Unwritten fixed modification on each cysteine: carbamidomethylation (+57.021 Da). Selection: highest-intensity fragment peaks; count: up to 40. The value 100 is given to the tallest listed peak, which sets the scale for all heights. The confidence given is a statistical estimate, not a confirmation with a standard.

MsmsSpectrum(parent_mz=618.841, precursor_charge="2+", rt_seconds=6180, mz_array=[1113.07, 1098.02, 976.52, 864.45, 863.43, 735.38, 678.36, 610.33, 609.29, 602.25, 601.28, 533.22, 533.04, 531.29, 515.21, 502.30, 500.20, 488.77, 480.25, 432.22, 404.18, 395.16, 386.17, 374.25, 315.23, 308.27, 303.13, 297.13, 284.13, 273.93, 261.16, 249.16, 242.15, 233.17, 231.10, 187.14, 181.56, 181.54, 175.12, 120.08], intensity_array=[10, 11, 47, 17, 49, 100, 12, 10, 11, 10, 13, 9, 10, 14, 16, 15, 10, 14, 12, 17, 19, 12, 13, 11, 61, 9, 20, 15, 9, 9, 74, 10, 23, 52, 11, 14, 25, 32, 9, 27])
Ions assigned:
120.08	immonium F
175.12	y1
233.17	a2
242.15	int. LQ
261.16	b2
374.25	b3
432.22	y7(2+)
480.25	y8-NH3(2+)
488.77	y8(2+)
502.30	b4
531.29	y4
610.33	p-NH3(2+)
678.36	y5
735.38	y6
863.43	y7
976.52	y8
Best hit: FLLQGFIQDR
Confidence: high
Formula: C58H89N15O15
Calculated monoisotopic mass: 1235.6663 Da
Matched intensity: 56%
Backbone bonds with an ion: 6 of 9
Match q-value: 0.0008
Order taken from the database: F1-L2, I7-D9

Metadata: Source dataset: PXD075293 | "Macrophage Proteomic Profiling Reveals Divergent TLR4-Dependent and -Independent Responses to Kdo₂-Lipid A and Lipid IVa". Sampled organism(s): Mus musculus. The sample: strain: immortalized bone-marrow-derived macrophages (iBMDM); material: cells; genotype: wild type; treatment: Pam3CSK4 priming then transfected Kdo2-lipid A (double stimulation); time: 6 h priming then 24 h transfection. Cleavage enzyme: trypsin. Fragment spectra were generated by HCD and measured on LTQ Orbitrap Elite.